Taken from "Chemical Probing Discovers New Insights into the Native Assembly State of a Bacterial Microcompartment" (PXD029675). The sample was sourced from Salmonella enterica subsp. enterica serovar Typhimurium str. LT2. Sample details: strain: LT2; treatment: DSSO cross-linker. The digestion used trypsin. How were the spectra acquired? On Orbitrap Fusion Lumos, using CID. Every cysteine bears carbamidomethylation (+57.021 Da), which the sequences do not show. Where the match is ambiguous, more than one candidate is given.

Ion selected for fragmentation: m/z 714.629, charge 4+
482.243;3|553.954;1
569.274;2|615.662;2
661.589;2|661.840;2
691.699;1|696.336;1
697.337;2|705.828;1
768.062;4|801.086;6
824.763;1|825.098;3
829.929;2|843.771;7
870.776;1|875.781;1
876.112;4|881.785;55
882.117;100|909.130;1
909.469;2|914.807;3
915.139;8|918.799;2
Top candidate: IVNGAVTELDGKPVSEFDLIDHFIAR
Confidence in the match: very likely
Modifications: none
Intensity explained: 88%
Residues the ladder does not order: T7-K12, P13-R26
Fragment matches: y24++++ 661.59, y24++++ M+1 661.84, y20+++ 768.06, y21+++ 801.09, y22+++ 824.76, y22+++ M+1 825.10, y14++ 829.93, y23+++ 843.77, y24+++ 881.79, y24+++ M+1 882.12, y25+++ 914.81, y25+++ M+1 915.14